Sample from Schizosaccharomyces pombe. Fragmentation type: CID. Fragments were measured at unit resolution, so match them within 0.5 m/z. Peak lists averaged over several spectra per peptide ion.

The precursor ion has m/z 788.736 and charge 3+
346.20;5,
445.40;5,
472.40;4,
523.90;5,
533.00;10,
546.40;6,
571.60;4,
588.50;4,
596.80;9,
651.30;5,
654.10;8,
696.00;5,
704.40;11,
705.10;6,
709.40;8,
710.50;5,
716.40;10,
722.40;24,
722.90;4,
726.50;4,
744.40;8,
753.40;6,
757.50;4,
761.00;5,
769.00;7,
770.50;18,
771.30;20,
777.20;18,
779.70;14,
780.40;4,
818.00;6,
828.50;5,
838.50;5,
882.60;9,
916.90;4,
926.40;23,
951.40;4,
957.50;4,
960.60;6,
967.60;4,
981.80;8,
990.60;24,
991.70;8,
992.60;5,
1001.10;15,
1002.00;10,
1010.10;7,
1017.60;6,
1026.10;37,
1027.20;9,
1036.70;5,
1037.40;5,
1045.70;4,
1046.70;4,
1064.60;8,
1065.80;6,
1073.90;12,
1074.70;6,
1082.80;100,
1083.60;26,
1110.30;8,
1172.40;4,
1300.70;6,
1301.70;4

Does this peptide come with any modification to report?
No, none to report.

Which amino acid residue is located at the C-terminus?
Lysine (K).

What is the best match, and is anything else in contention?
TVLAESENLTNKPEEYTVAQK - 0.99

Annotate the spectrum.
ion	m/z
y(3)	346.20
y(4)	445.40
y(5)	546.40
y(6)	709.40
y(7)	838.50
y(8)	967.60
y(9)	1064.60
y(9)^2	533.00
y(10)^2	596.80
y(11)^2	654.10
y(12)^2	704.40
y(13)^2	761.00
y(14)^2	818.00
y(15)^2	882.60
y(16)^2	926.40
y(17)^2	990.60
y(18)^2	1026.10
y(19)^2	1082.80
y(19)^3	722.40
b(9)	957.50
b(12)	1300.70
b(15)^2	828.50
b(17)^2	960.60
b(18)^2	1010.10
b(19)^2	1045.70
b(18)-H2O^2	1001.10
y(6) iso1	710.50
b(12) iso1	1301.70

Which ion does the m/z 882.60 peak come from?
The annotation at m/z 882.60 is y(15)^2, which stands for the last 15 residues (ENLTNKPEEYTVAQK), charge 2+.

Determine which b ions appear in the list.
b9, b12, b15, b17, b18 and b19.